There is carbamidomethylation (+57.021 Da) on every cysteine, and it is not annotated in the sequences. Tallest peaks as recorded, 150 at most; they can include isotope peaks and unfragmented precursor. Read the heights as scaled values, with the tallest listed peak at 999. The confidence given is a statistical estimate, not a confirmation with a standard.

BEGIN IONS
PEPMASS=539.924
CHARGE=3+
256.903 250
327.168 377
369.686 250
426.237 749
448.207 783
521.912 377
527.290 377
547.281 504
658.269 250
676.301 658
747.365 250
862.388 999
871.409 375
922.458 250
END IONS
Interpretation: VPTGATTQDAEVDDAK - highly likely, 90%
Formula: C66H108N18O29
Intensity explained: 79%
Bonds covered: 7 of 15
Neutral mass: 1616.750 Da
Fragment annotation: 327.168 [int PTGA], 426.237 [b5], 448.207 [y4], 527.290 [b6], 547.281 [y5], 676.301 [y6], 747.365 [y7], 862.388 [y8], 871.409 [b9]

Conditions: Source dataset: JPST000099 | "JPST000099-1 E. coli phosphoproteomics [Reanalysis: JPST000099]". Origin (species): Escherichia coli. Bacterial proteins digested, phosphopeptides enriched with an optimised protocol, analysed by LC-MS/MS on a TripleTOF 5600. Experimental condition: extract: phosphopeptide enrichment. The digesting enzyme was trypsin. The instrument used was TripleTOF 5600.